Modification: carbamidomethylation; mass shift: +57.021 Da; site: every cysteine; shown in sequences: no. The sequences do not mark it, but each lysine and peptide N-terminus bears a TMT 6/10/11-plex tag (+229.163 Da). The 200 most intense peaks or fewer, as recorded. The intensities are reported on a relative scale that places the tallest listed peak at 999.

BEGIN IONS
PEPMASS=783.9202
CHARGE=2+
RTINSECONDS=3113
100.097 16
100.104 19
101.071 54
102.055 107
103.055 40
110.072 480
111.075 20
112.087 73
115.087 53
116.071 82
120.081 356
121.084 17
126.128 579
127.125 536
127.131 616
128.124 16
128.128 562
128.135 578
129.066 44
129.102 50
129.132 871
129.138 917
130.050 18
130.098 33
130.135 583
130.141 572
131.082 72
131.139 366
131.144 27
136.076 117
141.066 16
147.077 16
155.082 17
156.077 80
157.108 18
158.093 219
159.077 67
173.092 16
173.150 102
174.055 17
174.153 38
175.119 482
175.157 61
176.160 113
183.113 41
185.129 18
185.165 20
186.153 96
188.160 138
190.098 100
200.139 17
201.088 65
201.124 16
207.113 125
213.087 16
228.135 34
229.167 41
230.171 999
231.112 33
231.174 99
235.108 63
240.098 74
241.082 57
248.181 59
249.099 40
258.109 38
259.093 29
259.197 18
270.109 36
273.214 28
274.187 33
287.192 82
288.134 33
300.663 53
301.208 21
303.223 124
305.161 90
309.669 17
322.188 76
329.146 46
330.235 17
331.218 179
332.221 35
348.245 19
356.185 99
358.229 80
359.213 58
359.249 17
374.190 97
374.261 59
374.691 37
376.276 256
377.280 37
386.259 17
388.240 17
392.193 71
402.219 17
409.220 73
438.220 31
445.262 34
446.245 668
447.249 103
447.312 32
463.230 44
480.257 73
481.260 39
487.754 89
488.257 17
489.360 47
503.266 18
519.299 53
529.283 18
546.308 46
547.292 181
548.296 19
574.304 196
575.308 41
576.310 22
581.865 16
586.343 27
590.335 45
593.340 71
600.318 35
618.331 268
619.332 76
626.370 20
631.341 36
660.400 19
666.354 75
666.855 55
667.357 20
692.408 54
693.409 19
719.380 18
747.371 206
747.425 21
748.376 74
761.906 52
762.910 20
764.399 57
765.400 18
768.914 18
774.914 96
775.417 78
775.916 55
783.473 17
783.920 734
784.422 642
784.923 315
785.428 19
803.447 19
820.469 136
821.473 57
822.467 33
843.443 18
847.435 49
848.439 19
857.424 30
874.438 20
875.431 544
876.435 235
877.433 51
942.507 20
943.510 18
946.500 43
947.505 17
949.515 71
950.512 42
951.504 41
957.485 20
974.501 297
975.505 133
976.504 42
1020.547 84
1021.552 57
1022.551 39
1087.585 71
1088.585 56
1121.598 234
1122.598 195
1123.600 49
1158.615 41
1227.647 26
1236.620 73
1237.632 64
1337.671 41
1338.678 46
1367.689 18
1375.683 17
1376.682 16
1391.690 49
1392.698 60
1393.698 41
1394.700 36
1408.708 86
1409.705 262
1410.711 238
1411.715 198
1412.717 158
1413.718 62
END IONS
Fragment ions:
m/z 175.119: y1
m/z 322.188: y2
m/z 409.220: y3
m/z 480.257: y4
m/z 593.340: y5
m/z 692.408: y6
m/z 820.469: y7
m/z 949.515: y8
m/z 1020.547: y9
m/z 1121.598: y10
m/z 1236.620: y11
m/z 331.218: b1
m/z 446.245: b2
m/z 547.292: b3
m/z 618.331: b4
m/z 747.371: b5
m/z 875.431: b6
m/z 974.501: b7
m/z 1087.585: b8
m/z 1158.615: b9
m/z 157.108: y1-H2O
m/z 158.093: y1-NH3
m/z 305.161: y2-NH3
m/z 392.193: y3-NH3
m/z 463.230: y4-NH3
m/z 803.447: y7-NH3
m/z 529.283: b3-H2O
m/z 600.318: b4-H2O
m/z 857.424: b6-H2O
m/z 1227.647: b10-H2O
m/z 303.223: a1
m/z 519.299: a3
m/z 590.335: a4
m/z 719.380: a5
m/z 847.435: a6
m/z 946.500: a7
m/z 774.914: parent-H2O++
m/z 783.920: parent++
m/z 131.082: int. AS-CO
m/z 141.066: int. AS-H2O
m/z 155.082: int. TA-H2O
m/z 159.077: int. AS
m/z 173.092: int. TA
m/z 185.129: int. IA
m/z 200.139: int. QV-CO
m/z 201.088: int. AE
m/z 207.113: int. SF-CO
m/z 228.135: int. QV
m/z 235.108: int. SF
m/z 240.098: int. EQ-H2O
m/z 258.109: int. EQ
m/z 329.146: int. AEQ
m/z 101.071: imm. Q
m/z 102.055: imm. E
m/z 112.087: imm. R-NH3
m/z 120.081: imm. F
m/z 230.171: whole tag
m/z 126.128: tag reporter
m/z 127.125: tag reporter
m/z 127.131: tag reporter
m/z 128.124: tag reporter
m/z 128.128: tag reporter
m/z 128.135: tag reporter
m/z 129.132: tag reporter
m/z 129.138: tag reporter
m/z 130.135: tag reporter
m/z 130.141: tag reporter
m/z 131.139: tag reporter
m/z 131.144: tag reporter
m/z 121.084: imm. F isotope
m/z 231.174: whole tag isotope
m/z 332.221: b1 isotope
m/z 447.249: b2 isotope
m/z 481.260: y4 isotope
m/z 548.296: b3 isotope
m/z 619.332: b4 isotope
m/z 693.409: y6 isotope
m/z 748.376: b5 isotope
m/z 775.417: parent-H2O++ isotope
m/z 775.916: parent-H2O++ 2nd isotope
m/z 784.422: parent++ isotope
m/z 784.923: parent++ 2nd isotope
m/z 785.428: parent++ 3rd isotope
m/z 821.473: y7 isotope
m/z 848.439: a6 isotope
m/z 876.435: b6 isotope
m/z 877.433: b6 2nd isotope
m/z 947.505: a7 isotope
m/z 950.512: y8 isotope
m/z 975.505: b7 isotope
m/z 976.504: b7 2nd isotope
m/z 1021.552: y9 isotope
m/z 1022.551: y9 2nd isotope
m/z 1088.585: b8 isotope
m/z 1122.598: y10 isotope
m/z 1123.600: y10 2nd isotope
m/z 1237.632: y11 isotope
Sequences that fit: {"TDTAEQVIASFR": "99%"}
PTMs: only the fixed ones
Molecular formula: C65[13C]4H112N17[15N]O23
Error: +0.4 ppm
Share of listed intensity explained: 74%
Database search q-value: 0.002
Protein: Alpha-actinin-2 (Actn2, Q9JI91)
Position in protein: 825-836
Organism: Mus musculus
Measured neutral mass: 1565.826 Da
Cleavage: one end was not made by the enzyme
Order not shown by the fragments: none

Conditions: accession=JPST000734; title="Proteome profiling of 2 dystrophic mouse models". Sample source (organism): Mus musculus. Conditions of this sample: strain: C57BL/6 background; material: tibialis anterior muscle; health: mixed: healthy and Duchenne muscular dystrophy models; multiplexed genotypes: wild type, mdx, mdx52 (3 mice each); fraction: IEF fraction 33. Proteins were digested with trypsin. The measurements used Q Exactive as the mass spectrometer and HCD for fragmentation.